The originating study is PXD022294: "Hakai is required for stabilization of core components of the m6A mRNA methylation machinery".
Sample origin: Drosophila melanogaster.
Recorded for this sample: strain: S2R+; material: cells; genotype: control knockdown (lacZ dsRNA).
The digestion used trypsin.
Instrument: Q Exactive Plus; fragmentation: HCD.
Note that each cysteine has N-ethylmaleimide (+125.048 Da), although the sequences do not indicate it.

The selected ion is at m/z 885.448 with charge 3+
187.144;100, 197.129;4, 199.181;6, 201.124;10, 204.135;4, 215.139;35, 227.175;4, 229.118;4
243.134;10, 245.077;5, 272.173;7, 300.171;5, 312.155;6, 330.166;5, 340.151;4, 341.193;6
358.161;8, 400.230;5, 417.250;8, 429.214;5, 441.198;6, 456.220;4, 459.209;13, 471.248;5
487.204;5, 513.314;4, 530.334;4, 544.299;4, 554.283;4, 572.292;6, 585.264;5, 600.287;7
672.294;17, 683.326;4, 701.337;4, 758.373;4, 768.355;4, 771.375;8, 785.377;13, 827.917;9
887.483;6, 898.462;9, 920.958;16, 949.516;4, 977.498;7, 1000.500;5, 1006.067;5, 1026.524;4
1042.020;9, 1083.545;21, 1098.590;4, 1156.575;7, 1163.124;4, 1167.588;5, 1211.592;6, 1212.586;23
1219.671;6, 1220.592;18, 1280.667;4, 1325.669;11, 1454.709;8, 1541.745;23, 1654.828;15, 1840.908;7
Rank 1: TIEDIELWLSEIEGQLLSEDHGK
Estimated probability: 0.95
Modifications: none
Matched intensity: 86%
Peak labels:
a2: 187.144
b2-H2O: 197.129
internal-LL-CO: 199.181
internal-LS: 201.124
y2: 204.135
b2: 215.139
internal-LL: 227.175
internal-DI: 229.118
internal-IE: 243.134
internal-ED: 245.077
internal-LW: 300.171
internal-LSE-H2O: 312.155
internal-LSE: 330.166
internal-IED-H2O: 340.151
y3: 341.193
internal-IED: 358.161
internal-ELW: 429.214
b4-H2O: 441.198
y4: 456.220
b4: 459.209
internal-IEDI: 471.248
internal-EDIE: 487.204
a5: 544.299
b5-H2O: 554.283
b5: 572.292
y5: 585.264
y6: 672.294
b6-H2O: 683.326
b6: 701.337
y7-NH3: 768.355
y14 2+: 771.375
y7: 785.377
y15 2+: 827.917
y8: 898.462
y16 2+: 920.958
y17 2+: 977.498
b8: 1000.500
y9: 1026.524
y18 2+: 1042.020
y10: 1083.545
y21-H2O 2+: 1211.592
y11: 1212.586
y21 2+: 1220.592
y12: 1325.669
y13: 1454.709
y14: 1541.745
y15: 1654.828
y16: 1840.908